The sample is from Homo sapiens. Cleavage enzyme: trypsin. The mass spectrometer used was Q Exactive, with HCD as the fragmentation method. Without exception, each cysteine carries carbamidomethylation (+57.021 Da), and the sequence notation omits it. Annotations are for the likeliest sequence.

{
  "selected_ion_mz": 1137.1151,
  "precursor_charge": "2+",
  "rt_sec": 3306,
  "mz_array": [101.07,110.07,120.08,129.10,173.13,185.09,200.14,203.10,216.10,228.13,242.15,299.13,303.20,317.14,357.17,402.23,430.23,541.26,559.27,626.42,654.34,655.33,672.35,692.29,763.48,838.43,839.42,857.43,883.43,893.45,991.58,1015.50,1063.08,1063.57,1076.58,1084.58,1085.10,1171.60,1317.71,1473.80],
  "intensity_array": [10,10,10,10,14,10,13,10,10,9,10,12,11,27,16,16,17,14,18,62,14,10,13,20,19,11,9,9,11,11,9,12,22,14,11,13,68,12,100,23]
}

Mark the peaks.
y3 at 303.20; y6 at 626.42; y7 at 763.48; y9 at 991.58; y12 at 1317.71; y14 at 1473.80; b2 at 203.10; b3 at 317.14; b4 at 430.23; b5 at 559.27; b6 at 672.35; b8 at 857.43; y1-H2O at 129.10; b2-H2O at 185.09; b3-H2O at 299.13; b5-H2O at 541.26; b6-H2O at 654.34; b6-NH3 at 655.33; b8-H2O at 839.42; a4 at 402.23; int. NI-CO at 200.14; int. TN at 216.10; int. NI at 228.13; int. LQ at 242.15; int. NIE at 357.17; int. PNDEVH at 692.29; imm Q at 101.07; imm H at 110.07

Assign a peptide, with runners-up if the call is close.
1. TTNIELQGVPNDEVHPLLGVK | 0.99

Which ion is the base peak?
m/z 1317.71 is due to y12, that is, the last 12 residues (PNDEVHPLLGVK), charge 1+.

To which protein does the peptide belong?
Retinoblastoma-binding protein 5 (RBBP5, Q15291), residues 454 to 474.